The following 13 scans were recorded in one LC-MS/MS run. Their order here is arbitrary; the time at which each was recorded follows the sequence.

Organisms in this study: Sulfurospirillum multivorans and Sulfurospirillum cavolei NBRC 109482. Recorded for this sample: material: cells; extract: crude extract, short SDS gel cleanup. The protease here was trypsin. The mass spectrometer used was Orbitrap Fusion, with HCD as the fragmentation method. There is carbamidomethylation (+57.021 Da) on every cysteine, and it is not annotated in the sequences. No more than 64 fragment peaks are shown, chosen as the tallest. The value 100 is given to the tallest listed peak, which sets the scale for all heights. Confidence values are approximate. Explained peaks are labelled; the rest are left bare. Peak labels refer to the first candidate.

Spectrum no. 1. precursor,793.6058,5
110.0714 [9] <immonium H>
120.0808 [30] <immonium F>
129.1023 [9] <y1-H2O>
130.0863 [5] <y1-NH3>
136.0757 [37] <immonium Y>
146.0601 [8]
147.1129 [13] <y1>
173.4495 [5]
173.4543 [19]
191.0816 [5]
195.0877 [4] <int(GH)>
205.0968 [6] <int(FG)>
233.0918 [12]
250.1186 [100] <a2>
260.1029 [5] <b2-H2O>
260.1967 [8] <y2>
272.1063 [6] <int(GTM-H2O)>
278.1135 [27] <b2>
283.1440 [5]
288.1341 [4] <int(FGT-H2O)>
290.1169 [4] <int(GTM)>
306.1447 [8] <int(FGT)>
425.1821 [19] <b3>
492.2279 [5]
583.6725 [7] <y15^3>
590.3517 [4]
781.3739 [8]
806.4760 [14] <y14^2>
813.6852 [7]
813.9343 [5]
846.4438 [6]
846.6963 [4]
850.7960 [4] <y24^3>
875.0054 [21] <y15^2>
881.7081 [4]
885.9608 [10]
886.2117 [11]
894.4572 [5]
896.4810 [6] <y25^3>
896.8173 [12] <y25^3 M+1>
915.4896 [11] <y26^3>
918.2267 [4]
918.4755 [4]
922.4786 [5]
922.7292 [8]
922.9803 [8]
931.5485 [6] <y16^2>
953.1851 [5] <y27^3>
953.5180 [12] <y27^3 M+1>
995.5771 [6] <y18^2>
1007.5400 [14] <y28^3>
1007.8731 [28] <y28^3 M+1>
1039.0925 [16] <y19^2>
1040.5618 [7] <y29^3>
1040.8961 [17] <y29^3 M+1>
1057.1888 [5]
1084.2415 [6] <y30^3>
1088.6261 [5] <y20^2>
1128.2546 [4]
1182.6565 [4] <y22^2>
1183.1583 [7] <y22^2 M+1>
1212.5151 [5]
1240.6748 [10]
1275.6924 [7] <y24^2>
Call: NYFGTMMVYLGHADGMVSGAIHTTQETIRPALQIIK
Estimated probability: 99%
Retention time: 96.1 min

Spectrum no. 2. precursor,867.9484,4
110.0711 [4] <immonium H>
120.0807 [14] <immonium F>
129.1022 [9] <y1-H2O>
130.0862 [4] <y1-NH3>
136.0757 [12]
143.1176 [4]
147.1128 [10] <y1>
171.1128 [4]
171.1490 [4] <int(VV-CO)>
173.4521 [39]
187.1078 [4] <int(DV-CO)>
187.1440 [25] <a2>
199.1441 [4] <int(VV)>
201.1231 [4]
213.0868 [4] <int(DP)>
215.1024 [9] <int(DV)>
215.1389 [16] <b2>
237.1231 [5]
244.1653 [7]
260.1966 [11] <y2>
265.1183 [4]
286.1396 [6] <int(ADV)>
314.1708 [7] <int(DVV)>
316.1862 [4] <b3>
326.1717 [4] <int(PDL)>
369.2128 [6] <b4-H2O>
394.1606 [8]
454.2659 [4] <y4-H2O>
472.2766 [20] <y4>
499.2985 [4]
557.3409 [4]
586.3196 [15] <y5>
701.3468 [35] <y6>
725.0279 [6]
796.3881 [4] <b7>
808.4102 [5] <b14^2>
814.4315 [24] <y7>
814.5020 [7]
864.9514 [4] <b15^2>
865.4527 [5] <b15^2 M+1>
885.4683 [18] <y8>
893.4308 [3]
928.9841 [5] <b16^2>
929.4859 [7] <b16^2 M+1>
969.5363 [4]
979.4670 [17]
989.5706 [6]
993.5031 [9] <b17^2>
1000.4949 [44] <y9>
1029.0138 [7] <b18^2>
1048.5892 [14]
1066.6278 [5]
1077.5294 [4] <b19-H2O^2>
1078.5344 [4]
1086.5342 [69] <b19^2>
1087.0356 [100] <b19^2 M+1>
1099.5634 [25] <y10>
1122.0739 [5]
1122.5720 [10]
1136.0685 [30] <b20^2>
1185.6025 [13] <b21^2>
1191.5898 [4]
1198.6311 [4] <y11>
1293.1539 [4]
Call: TITAFFDPQKDTHLLQEADVVVDALDNPDLK
Estimated probability: 99%
Retention time: 93.2 min

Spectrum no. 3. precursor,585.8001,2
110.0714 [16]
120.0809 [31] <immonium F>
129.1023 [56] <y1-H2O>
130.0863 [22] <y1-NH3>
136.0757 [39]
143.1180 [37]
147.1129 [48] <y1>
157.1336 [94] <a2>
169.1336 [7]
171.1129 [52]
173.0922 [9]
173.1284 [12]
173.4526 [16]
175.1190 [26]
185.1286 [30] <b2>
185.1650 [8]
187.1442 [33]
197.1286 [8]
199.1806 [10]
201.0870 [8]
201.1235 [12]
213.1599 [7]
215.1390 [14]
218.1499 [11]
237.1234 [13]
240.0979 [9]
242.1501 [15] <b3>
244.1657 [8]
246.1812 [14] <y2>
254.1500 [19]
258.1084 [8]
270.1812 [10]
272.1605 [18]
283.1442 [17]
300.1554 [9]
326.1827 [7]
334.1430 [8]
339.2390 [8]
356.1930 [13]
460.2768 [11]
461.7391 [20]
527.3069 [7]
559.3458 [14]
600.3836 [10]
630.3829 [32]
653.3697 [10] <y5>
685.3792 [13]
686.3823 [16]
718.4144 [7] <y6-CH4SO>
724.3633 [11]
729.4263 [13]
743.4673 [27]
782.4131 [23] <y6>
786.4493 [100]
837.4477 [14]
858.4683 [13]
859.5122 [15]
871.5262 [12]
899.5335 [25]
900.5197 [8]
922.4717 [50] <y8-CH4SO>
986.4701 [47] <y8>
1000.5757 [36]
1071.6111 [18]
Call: ALGM[Oxidation]EM[Oxidation]FLVK
Estimated probability: 99%
Retention time: 45.3 min

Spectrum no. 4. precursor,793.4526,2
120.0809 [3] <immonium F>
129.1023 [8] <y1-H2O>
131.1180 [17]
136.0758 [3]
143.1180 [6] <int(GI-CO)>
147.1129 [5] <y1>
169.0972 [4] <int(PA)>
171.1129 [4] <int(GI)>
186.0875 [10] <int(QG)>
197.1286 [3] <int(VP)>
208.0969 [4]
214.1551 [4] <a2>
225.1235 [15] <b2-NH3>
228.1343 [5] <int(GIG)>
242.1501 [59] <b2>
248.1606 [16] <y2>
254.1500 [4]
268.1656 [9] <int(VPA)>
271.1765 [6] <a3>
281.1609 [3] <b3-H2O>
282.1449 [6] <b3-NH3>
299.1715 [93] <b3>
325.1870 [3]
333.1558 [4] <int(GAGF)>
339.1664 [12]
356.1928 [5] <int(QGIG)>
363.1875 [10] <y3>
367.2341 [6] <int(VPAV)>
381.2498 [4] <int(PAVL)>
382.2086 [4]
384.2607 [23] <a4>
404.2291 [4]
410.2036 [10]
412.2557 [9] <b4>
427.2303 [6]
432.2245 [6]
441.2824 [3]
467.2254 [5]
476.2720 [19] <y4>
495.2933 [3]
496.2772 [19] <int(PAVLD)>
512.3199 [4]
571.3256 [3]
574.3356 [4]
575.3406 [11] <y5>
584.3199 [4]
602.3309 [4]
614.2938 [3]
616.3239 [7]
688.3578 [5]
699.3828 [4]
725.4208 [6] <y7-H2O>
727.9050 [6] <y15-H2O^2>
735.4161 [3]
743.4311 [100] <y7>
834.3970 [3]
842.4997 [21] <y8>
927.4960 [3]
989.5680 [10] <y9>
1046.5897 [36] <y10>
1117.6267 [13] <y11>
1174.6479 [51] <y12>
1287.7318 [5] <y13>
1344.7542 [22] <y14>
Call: IQGIGAGFVPAVLDTK
Estimated probability: 99%
Retention time: 69.2 min

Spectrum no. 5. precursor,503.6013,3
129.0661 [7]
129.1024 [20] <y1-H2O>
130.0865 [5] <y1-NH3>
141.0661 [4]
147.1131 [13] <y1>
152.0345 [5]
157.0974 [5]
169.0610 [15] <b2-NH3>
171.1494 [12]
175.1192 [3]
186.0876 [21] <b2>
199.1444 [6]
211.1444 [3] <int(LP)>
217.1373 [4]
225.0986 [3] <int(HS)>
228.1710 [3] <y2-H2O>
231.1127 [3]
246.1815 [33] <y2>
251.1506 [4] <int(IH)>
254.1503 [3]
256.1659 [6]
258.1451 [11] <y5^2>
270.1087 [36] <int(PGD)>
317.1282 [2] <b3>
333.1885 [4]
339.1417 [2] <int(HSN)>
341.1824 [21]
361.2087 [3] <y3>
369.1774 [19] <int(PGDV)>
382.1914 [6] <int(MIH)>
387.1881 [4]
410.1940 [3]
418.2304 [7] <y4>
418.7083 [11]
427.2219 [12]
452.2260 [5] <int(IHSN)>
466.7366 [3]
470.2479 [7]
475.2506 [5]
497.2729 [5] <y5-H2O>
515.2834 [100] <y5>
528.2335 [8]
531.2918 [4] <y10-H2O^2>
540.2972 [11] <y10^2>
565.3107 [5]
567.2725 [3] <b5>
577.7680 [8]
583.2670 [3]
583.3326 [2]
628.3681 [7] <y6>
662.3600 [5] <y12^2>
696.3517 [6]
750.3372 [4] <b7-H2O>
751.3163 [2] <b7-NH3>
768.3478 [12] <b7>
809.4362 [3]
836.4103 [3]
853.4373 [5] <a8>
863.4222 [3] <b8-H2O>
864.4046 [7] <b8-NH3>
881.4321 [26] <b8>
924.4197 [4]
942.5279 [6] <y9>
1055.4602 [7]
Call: GQMIHSNLLPGDVK
Estimated probability: 99%
Retention time: 41.2 min

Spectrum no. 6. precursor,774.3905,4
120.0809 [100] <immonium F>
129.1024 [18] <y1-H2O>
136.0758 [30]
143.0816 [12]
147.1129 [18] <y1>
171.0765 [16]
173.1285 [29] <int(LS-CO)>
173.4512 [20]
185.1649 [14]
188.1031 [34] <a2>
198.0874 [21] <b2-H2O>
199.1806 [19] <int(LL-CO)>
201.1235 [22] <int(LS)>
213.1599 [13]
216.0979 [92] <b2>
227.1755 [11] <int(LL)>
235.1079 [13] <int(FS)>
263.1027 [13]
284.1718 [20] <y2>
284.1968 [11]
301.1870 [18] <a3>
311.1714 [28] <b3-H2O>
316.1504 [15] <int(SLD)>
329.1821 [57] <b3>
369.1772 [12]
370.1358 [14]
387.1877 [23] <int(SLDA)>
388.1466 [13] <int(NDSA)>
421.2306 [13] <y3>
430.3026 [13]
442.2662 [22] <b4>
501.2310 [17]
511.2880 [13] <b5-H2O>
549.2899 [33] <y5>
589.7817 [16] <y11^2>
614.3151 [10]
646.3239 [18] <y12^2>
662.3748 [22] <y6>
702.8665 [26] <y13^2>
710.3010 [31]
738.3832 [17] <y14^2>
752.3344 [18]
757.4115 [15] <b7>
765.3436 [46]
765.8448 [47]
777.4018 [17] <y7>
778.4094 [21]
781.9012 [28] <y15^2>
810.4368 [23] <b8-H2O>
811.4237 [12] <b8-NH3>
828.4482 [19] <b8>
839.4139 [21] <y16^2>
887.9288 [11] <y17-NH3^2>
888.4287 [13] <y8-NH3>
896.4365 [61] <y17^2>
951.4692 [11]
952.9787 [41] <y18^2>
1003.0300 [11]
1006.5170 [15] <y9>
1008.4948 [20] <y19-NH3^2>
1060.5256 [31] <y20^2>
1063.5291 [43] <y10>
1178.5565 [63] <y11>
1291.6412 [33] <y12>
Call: NTLLSLDAFSQLNDSALIDGTQDIGAHHK
Estimated probability: 99%
Retention time: 75.6 min

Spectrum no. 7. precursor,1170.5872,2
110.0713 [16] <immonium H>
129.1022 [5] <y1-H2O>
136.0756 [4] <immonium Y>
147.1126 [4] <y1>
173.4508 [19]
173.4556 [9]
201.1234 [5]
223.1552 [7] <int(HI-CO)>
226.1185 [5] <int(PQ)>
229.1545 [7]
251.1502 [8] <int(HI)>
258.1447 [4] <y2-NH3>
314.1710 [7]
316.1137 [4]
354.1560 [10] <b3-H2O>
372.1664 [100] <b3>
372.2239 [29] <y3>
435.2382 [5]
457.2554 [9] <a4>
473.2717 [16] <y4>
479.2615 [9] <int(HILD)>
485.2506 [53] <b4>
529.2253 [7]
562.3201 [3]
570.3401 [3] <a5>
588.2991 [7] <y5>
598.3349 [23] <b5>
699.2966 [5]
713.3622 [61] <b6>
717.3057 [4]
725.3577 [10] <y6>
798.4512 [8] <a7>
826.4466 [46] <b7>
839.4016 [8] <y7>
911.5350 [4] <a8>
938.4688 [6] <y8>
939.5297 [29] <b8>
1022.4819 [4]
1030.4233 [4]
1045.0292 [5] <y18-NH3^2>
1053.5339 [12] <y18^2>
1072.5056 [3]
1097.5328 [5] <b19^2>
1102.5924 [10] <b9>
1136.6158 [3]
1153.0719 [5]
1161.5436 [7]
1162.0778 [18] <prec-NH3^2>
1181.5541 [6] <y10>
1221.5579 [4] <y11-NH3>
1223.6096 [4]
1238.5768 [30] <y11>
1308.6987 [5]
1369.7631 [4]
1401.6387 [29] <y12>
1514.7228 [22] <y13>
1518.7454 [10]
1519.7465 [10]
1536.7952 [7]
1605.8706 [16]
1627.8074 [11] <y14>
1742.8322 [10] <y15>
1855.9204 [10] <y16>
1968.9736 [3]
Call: AYHILDIIYGNEVNHDTPQK
Estimated probability: 99%
Retention time: 60.8 min

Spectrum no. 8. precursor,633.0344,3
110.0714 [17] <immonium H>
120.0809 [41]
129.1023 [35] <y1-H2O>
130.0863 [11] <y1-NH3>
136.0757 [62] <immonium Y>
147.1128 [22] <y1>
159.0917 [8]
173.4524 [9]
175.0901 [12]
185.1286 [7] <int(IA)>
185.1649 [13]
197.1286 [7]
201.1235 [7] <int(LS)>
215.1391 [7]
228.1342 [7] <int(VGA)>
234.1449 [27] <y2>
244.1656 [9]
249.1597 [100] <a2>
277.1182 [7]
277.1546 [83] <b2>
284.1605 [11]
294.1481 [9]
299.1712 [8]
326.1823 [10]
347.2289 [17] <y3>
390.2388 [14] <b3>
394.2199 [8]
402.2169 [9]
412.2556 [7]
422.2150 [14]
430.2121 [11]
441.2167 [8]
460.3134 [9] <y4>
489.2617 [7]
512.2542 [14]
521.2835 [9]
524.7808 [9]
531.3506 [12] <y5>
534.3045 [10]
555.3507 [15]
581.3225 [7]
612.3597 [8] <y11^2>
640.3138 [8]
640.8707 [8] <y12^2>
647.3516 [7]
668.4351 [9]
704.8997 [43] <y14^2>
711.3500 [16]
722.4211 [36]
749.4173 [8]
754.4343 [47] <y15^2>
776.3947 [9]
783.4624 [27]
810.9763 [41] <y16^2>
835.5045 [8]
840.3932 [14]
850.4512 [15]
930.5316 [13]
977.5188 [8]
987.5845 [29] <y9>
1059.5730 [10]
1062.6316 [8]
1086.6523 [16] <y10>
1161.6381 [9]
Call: LYIVGAGHVSQQIALLSK
Estimated probability: 99%
Retention time: 66.1 min

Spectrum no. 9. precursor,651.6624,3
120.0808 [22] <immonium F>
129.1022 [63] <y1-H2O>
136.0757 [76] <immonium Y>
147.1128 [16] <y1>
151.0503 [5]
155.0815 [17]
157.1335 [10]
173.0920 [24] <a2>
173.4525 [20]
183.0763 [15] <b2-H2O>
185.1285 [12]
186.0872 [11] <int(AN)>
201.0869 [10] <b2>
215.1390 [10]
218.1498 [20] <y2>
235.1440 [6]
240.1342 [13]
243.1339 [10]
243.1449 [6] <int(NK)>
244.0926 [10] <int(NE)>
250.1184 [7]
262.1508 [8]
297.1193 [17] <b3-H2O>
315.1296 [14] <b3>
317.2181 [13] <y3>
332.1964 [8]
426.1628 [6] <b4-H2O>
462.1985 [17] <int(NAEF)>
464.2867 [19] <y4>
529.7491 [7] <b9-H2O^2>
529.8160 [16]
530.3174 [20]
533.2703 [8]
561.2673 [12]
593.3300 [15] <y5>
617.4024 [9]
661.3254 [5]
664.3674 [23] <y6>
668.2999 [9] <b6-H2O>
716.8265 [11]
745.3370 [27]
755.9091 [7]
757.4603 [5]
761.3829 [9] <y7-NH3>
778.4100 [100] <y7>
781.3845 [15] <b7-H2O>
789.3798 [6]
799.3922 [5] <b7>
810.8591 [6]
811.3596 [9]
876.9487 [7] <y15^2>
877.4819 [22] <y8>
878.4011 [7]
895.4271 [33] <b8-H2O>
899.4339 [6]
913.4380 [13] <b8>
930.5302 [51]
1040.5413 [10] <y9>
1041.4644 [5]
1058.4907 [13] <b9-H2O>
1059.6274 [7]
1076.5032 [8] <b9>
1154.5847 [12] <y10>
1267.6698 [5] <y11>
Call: EANENKINYVNAEFVAK
Estimated probability: 99%
Likely co-fragmented peptide: IAFMGPEGSYTHQAAESR, 3+, precursor 651.30. Ions: b2 185.1285, y2 262.1508, b3 332.1964, y5 533.2703, y6 661.3254, y8 899.4339
Retention time: 42.6 min

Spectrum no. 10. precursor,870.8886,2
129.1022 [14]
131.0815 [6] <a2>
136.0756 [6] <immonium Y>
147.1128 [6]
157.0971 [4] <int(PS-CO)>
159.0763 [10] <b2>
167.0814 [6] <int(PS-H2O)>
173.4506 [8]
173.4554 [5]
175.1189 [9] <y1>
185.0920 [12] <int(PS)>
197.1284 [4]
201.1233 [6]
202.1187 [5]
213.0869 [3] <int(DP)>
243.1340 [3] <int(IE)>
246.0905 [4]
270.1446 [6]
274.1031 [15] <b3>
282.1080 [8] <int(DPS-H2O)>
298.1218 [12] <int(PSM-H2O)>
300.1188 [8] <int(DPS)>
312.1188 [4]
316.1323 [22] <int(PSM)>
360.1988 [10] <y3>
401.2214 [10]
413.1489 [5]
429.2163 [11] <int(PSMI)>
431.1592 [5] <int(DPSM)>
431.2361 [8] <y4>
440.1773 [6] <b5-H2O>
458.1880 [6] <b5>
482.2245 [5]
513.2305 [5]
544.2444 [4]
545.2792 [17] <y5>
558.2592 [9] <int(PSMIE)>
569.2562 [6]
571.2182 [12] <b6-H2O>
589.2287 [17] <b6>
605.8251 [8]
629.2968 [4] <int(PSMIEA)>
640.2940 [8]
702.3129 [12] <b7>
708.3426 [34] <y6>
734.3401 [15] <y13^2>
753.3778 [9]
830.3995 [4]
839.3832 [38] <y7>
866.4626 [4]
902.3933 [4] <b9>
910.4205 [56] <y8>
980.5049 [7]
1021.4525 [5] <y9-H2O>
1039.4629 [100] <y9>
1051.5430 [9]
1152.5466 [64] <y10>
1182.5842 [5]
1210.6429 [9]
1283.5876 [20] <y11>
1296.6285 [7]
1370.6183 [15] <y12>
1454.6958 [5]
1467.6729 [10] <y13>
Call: SADPSMIEAMYNAGQR
Estimated probability: 99%
Retention time: 57.3 min

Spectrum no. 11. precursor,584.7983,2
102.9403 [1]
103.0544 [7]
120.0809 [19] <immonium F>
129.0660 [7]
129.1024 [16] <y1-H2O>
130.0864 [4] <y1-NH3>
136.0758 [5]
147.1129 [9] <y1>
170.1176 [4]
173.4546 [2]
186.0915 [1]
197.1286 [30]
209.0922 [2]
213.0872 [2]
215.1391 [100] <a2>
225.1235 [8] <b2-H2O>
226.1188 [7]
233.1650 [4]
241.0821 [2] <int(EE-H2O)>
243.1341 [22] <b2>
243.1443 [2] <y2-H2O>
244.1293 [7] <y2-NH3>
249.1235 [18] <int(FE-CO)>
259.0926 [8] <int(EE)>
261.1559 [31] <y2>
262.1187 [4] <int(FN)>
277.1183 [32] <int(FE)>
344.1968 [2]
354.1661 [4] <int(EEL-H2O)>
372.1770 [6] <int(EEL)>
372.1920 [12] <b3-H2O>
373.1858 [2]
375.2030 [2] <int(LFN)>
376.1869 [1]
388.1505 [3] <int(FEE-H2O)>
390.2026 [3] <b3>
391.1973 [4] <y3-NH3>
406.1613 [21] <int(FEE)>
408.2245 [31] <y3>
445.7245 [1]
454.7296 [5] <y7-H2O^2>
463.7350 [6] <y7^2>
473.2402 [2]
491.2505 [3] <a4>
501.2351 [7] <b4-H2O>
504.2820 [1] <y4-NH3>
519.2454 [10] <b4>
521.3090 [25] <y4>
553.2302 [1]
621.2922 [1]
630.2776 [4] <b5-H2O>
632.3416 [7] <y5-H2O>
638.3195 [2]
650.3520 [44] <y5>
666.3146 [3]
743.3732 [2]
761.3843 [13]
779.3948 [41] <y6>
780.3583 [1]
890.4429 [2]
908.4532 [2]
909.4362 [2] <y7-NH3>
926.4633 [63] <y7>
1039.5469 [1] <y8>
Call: EIFEELFNK
Estimated probability: 99%
Retention time: 65.5 min

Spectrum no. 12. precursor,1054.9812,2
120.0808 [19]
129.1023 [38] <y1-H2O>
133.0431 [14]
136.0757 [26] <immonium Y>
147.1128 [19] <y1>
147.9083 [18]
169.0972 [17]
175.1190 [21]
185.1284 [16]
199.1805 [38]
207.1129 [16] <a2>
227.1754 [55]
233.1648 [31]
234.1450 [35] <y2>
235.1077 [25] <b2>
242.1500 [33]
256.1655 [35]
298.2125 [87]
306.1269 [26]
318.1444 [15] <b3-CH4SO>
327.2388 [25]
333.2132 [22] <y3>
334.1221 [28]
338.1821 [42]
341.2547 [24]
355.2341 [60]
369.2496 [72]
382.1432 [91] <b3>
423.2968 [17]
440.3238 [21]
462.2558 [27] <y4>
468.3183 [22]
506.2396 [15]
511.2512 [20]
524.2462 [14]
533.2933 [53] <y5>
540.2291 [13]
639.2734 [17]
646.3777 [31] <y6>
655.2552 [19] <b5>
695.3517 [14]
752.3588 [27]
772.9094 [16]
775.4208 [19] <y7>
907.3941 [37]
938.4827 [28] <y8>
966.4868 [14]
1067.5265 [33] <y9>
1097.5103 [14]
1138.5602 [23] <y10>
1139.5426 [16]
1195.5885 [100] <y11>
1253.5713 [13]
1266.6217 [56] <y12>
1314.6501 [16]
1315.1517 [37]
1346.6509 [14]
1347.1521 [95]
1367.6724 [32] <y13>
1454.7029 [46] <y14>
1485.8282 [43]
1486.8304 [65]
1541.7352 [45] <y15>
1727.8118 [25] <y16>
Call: AYM[Oxidation]WSSTAGAEYEIAEVSK
Estimated probability: 99%
Likely co-fragmented peptide: LLAAVPAINDM[Oxidation]ATIKGEQISSIGSQEMNNK, 3+, precursor 1053.87. Ions: b2 227.1754, b3 298.2125, b4 369.2496, b5 468.3183, y4 506.2396, y8 907.3941
Retention time: 60.0 min

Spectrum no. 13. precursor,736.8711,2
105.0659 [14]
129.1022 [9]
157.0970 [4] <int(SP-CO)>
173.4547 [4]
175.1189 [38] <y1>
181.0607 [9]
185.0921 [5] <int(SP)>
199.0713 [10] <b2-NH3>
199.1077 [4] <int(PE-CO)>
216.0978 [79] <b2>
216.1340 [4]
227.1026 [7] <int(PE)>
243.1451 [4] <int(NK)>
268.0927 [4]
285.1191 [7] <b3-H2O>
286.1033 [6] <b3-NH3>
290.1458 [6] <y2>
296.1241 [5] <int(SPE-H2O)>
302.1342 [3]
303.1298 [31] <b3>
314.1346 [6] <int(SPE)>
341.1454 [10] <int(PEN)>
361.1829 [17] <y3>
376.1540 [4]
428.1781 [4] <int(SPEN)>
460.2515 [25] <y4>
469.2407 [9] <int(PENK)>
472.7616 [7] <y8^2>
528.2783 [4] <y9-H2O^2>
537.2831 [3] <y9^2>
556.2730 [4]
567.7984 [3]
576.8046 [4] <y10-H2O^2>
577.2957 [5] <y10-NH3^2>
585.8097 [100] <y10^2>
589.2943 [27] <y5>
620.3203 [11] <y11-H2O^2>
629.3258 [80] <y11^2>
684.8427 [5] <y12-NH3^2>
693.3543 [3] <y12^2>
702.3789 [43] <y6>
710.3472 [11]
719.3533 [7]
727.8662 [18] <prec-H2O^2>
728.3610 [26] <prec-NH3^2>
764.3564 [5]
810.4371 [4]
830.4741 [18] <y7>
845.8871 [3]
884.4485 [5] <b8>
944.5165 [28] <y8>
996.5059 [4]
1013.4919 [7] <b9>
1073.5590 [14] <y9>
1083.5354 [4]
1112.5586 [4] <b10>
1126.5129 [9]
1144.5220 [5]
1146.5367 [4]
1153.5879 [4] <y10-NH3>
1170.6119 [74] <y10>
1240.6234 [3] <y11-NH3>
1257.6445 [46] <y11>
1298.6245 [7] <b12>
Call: SQSPENKLEVADR
Estimated probability: 99%
Retention time: 24.0 min